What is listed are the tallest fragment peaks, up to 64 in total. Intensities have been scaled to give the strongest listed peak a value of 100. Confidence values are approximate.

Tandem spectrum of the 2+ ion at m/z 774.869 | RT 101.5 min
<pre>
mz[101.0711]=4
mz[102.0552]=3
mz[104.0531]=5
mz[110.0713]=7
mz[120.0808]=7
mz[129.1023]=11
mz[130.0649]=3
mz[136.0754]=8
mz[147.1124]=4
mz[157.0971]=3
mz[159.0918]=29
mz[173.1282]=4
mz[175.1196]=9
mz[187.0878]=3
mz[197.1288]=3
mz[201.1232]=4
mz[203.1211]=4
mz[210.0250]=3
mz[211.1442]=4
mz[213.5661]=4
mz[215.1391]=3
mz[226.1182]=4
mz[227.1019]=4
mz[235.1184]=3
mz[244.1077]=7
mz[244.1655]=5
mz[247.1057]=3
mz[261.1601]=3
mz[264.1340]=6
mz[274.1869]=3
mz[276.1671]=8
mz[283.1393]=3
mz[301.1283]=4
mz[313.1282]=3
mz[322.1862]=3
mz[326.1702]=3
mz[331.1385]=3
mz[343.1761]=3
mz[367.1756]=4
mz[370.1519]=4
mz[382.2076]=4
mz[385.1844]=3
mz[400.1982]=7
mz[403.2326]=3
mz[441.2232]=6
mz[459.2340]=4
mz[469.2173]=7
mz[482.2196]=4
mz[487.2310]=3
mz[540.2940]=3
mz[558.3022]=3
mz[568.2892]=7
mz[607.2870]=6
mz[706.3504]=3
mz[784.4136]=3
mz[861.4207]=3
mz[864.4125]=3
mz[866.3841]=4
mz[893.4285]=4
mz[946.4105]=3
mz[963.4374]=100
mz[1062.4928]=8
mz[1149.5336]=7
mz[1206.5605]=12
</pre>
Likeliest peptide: VGWGSVPC[Carbamidomethyl]VAMETR
Certainty: almost certain
Chemical formula: C66H105N19O20S2; Bond coverage: 10 of 13; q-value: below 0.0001; From protein: L-serine ammonia-lyase (DPMN_010219, A0A9D4MYF4)
Peak assignments: 102.0552 [imm E], 104.0531 [imm M], 129.1023 [a2], 157.0971 [b2], 159.0918 [imm W], 175.1196 [y1], 197.1288 [internal VP], 244.1077 [internal GW], 276.1671 [y2], 301.1283 [internal GWG], 313.1282 [internal WGS-H2O], 331.1385 [internal WGS], 343.1761 [b3], 400.1982 [b4], 459.2340 [a5], 469.2173 [b5-H2O], 482.2196 [y8++], 487.2310 [b5], 568.2892 [b6-H2O], 607.2870 [y5], 706.3504 [y6], 866.3841 [y7], 946.4105 [y8-NH3], 963.4374 [y8], 1062.4928 [y9], 1149.5336 [y10], 1206.5605 [y11]

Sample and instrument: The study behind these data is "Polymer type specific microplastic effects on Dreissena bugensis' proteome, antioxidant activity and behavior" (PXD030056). The sample material stems from Dreissena rostriformis bugensis. Experimental condition: material: digestive gland. The digestion used trypsin. Recorded on Q Exactive HF-X.